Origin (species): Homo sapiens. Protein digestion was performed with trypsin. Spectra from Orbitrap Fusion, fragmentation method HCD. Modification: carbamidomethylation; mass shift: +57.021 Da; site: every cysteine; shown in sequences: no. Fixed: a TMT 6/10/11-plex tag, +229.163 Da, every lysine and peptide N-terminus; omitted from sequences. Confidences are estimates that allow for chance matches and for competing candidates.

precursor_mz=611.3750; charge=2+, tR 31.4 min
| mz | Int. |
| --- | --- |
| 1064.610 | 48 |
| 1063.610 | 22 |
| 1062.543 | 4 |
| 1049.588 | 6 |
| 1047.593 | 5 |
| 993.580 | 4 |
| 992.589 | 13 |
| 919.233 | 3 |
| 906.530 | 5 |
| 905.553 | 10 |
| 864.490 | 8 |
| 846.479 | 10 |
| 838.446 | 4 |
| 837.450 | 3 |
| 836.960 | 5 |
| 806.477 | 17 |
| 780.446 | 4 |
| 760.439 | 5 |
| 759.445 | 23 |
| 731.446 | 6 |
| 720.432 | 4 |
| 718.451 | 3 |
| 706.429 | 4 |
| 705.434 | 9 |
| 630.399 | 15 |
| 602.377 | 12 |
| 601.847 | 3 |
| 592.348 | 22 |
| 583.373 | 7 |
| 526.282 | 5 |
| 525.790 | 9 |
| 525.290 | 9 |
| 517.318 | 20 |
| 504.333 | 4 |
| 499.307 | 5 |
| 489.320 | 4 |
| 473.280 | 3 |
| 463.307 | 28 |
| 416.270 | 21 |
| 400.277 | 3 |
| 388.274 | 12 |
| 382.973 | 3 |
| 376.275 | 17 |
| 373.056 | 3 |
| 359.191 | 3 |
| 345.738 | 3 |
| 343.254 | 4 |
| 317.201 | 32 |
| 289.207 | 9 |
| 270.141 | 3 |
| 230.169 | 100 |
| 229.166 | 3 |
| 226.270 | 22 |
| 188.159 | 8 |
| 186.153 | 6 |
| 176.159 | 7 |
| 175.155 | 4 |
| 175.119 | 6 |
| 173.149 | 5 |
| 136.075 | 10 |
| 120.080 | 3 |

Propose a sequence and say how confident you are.
SVTLESK
Estimated confidence: 99%

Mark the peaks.
230.169 whole tag | 289.207 a1+ | 317.201 b1+ | 376.275 y1+ | 388.274 a2+ | 416.270 b2+ | 463.307 y2+ | 489.320 a3+ | 499.307 b3-H2O+ | 517.318 b3+ | 592.348 y3+ | 602.377 prec-H2O++ | 630.399 b4+ | 705.434 y4+ | 731.446 a5+ | 759.445 b5+ | 806.477 y5+ | 846.479 b6+ | 905.553 y6+

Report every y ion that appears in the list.
y1, y2, y3, y4, y5 and y6.

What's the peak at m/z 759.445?
The ion observed at m/z 759.445 is b5+. It represents the first 5 residues (SVTLE), charge 1+.